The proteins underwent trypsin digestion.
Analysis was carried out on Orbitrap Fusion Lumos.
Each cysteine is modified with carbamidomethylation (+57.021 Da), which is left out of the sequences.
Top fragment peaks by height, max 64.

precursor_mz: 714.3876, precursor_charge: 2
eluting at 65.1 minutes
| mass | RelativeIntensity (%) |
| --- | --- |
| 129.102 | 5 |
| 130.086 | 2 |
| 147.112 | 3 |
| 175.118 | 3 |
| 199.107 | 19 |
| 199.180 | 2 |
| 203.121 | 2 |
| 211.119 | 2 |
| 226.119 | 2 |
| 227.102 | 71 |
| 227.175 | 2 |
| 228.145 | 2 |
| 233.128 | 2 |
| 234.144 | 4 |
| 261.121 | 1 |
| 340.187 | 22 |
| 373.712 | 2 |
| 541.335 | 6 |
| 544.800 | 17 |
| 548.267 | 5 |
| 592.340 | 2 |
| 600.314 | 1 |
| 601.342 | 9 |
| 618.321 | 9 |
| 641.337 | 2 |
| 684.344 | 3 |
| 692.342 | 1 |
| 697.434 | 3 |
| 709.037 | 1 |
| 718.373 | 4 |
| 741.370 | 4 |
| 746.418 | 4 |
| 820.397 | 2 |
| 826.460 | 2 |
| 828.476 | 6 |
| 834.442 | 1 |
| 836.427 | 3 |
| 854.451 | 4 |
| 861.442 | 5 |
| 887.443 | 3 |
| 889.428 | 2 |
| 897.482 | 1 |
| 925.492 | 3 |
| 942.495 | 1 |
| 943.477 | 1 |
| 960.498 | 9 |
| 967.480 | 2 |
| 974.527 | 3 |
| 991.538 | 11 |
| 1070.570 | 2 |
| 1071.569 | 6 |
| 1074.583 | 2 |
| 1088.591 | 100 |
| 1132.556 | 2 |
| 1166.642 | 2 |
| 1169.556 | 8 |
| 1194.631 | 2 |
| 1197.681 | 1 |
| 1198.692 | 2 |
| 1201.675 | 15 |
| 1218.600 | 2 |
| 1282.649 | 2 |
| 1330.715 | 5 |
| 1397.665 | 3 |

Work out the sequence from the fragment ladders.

With a charge of 2+, the precursor at m/z 714.3876 amounts to 1426.761 Da as a neutral molecule.

y ladder (C-terminus first), start = water + proton (19.018):
y1 147.112: +128.094 = K
y2 234.144: +87.032 = S
y(n) 541.335: +307.191 = a gap, left open
y(n) 697.434: +156.099 = R
y(n) 828.476: +131.042 = M
y(n) 991.538: +163.062 = Y
y(n) 1088.591: +97.053 = P
y(n) 1201.675: +113.084 = L/I
y(n) 1330.715: +129.040 = E
Gap between the last y ion and the whole peptide (MH+): 97.05 = P

With a proton (1.007) as the starting point, the b ladder from the N-terminus reads:
b2 227.102: +226.095 = tentatively E + P, order unknown
b3 340.187: +113.085 = L/I
b(n) 887.443: +547.256 = a gap, left open
b(n) 1194.631: +307.188 = a gap, left open
What remains between the final b ion and the whole peptide (MH+, less water)? 215.13 = tentatively K + S, order unknown

Partial sequence: PELPYMR<307.188>SK. Leu and Ile weigh the same, so both are written L.

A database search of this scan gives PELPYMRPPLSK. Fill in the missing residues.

The gap of 307.188 is PPL, calculated 307.190.
Whole peptide: calculated 1426.764 Da, measured 1426.761.

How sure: near certain, 99%
Fragment matches: [(129.102, "y(1)-18"), (130.086, "y(1)-17"), (147.112, "y(1)"), (199.107, "a(2)"), (227.102, "b(2)"), (233.128, "internal PY-28"), (234.144, "y(2)"), (261.121, "internal PY"), (340.187, "b(3)"), (541.335, "y(5)"), (544.800, "y(9)(2+)"), (548.267, "internal PYMR"), (592.340, "y(10)-18(2+)"), (601.342, "y(10)(2+)"), (641.337, "b(11)(2+)"), (697.434, "y(6)"), (828.476, "y(7)"), (887.443, "b(7)"), (991.538, "y(8)"), (1071.569, "y(9)-17"), (1088.591, "y(9)"), (1166.642, "a(10)"), (1194.631, "b(10)"), (1201.675, "y(10)"), (1330.715, "y(11)")]